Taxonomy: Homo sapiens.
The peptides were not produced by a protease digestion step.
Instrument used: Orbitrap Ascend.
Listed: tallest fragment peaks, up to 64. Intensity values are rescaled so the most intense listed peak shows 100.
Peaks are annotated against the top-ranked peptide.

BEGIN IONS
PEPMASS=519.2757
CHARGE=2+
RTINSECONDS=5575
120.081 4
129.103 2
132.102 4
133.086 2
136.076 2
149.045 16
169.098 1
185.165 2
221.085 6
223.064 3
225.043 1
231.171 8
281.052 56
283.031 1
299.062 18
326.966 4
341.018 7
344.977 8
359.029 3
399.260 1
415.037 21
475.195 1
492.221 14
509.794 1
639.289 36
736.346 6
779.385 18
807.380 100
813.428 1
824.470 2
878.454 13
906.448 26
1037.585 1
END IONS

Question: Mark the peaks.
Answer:
| m/z | ion |
|---|---|
| 132.102 | y_1 |
| 231.171 | y_2 |
| 399.260 | y_4 |
| 492.221 | b_4 |
| 639.289 | b_5 |
| 736.346 | b_6 |
| 807.380 | b_7 |
| 906.448 | b_8 |
| 475.195 | b_4-NH3 |
| 779.385 | a_7 |
| 878.454 | a_8 |
| 169.098 | PA internal |
| 120.081 | imm F |
| 136.076 | imm Y |

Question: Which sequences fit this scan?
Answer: RGYDFPAVL 0.99

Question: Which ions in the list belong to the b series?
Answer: b4, b5, b6, b7 and b8.

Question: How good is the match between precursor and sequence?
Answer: Calculation gives m/z 519.2744, hence an error of +2.6 ppm.

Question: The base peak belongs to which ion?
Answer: It is b_7 at m/z 807.380: the first 7 residues (RGYDFPA), charge 1+.

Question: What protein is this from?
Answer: EH domain-containing protein 2 (EHD2, Q9NZN4), residues 167 to 175.